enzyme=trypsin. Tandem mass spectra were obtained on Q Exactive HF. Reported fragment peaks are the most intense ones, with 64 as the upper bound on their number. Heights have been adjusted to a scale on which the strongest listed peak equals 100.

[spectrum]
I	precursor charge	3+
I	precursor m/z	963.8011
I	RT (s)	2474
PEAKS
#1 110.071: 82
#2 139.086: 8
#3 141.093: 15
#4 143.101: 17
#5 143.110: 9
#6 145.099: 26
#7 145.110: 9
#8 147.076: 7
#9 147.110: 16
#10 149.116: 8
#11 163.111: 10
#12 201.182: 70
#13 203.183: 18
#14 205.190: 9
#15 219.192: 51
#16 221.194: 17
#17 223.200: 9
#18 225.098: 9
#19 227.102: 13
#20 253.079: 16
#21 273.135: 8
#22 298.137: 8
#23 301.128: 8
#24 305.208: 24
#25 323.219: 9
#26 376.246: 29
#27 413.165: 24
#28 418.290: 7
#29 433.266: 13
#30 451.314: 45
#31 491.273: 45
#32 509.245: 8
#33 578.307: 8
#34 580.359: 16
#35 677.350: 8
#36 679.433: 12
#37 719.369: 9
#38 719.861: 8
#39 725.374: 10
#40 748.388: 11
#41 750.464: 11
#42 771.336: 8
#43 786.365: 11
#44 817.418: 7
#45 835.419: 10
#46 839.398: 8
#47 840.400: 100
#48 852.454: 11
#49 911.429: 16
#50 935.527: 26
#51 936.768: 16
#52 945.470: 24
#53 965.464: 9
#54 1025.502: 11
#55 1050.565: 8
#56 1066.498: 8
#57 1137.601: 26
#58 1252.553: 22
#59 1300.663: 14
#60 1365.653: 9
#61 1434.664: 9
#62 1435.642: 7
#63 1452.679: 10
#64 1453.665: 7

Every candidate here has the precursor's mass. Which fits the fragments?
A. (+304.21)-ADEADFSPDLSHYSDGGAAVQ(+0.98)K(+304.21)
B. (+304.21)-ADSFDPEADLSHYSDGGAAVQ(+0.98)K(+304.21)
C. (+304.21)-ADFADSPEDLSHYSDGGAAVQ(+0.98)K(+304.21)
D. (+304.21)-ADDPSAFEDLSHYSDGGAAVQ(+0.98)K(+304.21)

B; (+304.21)-ADSFDPEADLSHYSDGGAAVQ(+0.98)K(+304.21). Matched fragment ions of the b and y series: 13 for A, 18 for B, 14 for C and 13 for D.

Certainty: near certain
Fragment annotation:
y(1) 451.31
y(2) 580.36
y(3) 679.43
y(4) 750.46
y(8) 1050.57
y(9) 1137.60
y(10) 1300.66
y(11)^2+ 719.37
y(17)^2+ 1025.50
b(1) 376.25
b(2) 491.27
b(3) 578.31
b(4) 725.37
b(5) 840.40
b(7) 1066.50
b(9) 1252.55
b(10) 1365.65
b(11) 1452.68
b(11)-H2O 1434.66
b(12)-H2O^2+ 786.37
int. SH 225.10
int. PE 227.10
int. HY-CO 273.14
int. PEA 298.14
int. HY 301.13
int. DPEA 413.17
imm(H) 110.07